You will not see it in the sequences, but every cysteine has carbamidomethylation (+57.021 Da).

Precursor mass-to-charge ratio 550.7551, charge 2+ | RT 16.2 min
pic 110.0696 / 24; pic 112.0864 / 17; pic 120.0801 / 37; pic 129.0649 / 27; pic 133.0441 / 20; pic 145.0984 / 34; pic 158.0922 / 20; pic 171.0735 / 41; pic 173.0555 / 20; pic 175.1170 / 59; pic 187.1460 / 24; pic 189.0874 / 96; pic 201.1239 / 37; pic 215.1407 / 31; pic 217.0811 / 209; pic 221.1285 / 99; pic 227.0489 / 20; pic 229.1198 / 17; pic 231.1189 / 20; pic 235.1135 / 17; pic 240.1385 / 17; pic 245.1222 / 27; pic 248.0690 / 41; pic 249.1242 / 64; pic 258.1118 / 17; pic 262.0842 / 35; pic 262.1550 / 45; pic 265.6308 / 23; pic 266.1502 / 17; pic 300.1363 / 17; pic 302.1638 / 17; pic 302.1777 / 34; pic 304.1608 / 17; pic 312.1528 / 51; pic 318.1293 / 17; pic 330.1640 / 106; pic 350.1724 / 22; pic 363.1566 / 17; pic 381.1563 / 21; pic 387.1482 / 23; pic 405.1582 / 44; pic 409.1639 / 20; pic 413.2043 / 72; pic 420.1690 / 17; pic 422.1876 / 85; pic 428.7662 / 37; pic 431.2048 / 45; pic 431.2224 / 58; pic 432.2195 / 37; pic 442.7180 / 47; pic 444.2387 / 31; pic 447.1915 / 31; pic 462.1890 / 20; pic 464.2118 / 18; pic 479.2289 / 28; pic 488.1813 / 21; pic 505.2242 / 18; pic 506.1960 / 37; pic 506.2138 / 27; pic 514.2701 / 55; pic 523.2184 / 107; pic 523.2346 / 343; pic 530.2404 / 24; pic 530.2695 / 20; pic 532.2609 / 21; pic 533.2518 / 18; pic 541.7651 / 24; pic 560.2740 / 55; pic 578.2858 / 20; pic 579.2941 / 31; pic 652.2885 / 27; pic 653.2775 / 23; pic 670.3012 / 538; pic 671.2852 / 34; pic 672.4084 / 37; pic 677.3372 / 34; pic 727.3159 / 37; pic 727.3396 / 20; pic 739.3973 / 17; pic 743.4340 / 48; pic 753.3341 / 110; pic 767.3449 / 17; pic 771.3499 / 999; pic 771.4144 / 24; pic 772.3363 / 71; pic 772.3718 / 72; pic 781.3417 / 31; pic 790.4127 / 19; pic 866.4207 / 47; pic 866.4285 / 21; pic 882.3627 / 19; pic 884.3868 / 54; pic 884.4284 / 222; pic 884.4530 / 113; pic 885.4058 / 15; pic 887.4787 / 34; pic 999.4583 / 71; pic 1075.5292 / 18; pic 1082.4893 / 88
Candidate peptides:
1) TDITFTCSR	0.99
Elemental formula: C45H73N13O17S
Theoretical neutral mass: 1099.4968 Da
Matched intensity: 66%
Bonds covered: 8 of 8
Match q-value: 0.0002
Precursor neutral mass: 1099.496 Da
Ion assignments:
175.1170: y1
262.1550: y2
422.1876: y3
523.2346: y4
670.3012: y5
771.3499: y6
884.4284: y7
442.7180: y7++
999.4583: y8
217.0811: b2
330.1640: b3
578.2858: b5
158.0922: y1-NH3
245.1222: y2-NH3
405.1582: y3-NH3
505.2242: y4-H2O
506.1960: y4-NH3
652.2885: y5-H2O
653.2775: y5-NH3
753.3341: y6-H2O
866.4207: y7-H2O
312.1528: b3-H2O
413.2043: b4-H2O
560.2740: b5-H2O
189.0874: a2
187.1460: IT-CO internal
201.1239: DI-CO internal
215.1407: IT internal
221.1285: TF-CO internal
229.1198: DI internal
248.0690: CS internal
249.1242: TF internal
262.0842: TC internal
350.1724: TFT internal
112.0864: immonium R-NH3
120.0801: immonium F
133.0441: immonium C(cam)

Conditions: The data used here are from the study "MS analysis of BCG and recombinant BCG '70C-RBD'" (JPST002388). The sample: organism: Mycobacterium bovis BCG; medium: Sauton medium; extract: SDS-PAGE gel band, in-gel trypsin digest. Proteolysis: trypsin. Run on TripleTOF 5600.